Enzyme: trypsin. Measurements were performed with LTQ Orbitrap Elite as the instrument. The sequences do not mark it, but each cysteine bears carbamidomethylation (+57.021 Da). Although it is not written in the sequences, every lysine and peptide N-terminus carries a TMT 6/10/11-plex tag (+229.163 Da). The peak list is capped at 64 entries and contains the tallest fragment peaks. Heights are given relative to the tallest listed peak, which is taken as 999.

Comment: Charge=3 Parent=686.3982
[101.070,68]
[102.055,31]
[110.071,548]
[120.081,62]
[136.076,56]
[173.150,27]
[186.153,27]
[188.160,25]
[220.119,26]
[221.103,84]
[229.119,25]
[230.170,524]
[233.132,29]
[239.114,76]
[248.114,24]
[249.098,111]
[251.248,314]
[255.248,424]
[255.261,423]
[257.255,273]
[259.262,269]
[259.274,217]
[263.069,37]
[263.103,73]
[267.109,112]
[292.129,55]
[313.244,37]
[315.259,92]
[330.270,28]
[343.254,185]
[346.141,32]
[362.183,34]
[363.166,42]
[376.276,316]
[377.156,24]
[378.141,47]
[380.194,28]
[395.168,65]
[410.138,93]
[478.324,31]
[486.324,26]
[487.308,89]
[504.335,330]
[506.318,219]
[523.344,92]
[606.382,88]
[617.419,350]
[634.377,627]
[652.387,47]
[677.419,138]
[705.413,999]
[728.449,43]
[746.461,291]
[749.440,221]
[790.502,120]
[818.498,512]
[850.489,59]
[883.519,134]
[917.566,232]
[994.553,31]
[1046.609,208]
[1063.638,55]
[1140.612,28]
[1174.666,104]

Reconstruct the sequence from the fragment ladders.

Precursor: m/z 686.3982; charge: 3+; neutral mass: 2056.173 Da.

Starting from water plus a proton (19.018), the y series reads from the C-terminus:
y1 376.276: +357.258 = K(+229.16)
y2 504.335: +128.059 = Q
y3 617.419: +113.084 = L/I
y4 746.461: +129.042 = E
y5 883.519: +137.058 = H
y7 1140.612: +257.093 = a gap that may be C(+57.02) + P, or E + Q (this step gives no order)
Remaining mass between the last y ion and MH+: 916.57 = an unassigned stretch

With a proton (1.007) as the starting point, the b ladder from the N-terminus reads:
b1 343.254: +342.247 = L/I with the terminal +229.16
b2 506.318: +163.064 = Y
b3 634.377: +128.059 = Q
b4 705.413: +71.036 = A
b5 818.498: +113.085 = L/I
b6 917.566: +99.068 = V
b7 1046.609: +129.043 = E
b8 1174.666: +128.057 = Q

Peptide: LYQAIVEQHEIQK | calculated mass: 2056.172 Da. The mass differences alone cannot distinguish L from I.

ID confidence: 99%
Marked peaks: {"y1": 376.276, "y2": 504.335, "y3": 617.419, "y4": 746.461, "y5": 883.519, "y7": 1140.612, "b1": 343.254, "b2": 506.318, "b3": 634.377, "b4": 705.413, "b5": 818.498, "b6": 917.566, "b7": 1046.609, "b8": 1174.666, "y2-H2O": 486.324, "y2-NH3": 487.308, "y4-H2O": 728.449, "y6-NH3": 994.553, "a1": 315.259, "a2": 478.324, "a3": 606.382, "a4": 677.419, "a5": 790.502, "int(VE)": 229.119, "int(HE-CO)": 239.114, "int(HE-H2O)": 249.098, "int(HE)": 267.109, "int(YQ)": 292.129, "int(HEI-H2O)": 362.183, "int(YQA)": 363.166, "int(EQH-H2O)": 377.156, "int(HEI)": 380.194, "int(EQH)": 395.168, "immonium Q": 101.070, "immonium E": 102.055, "immonium H": 110.071, "immonium Y": 136.076, "whole tag": 230.170}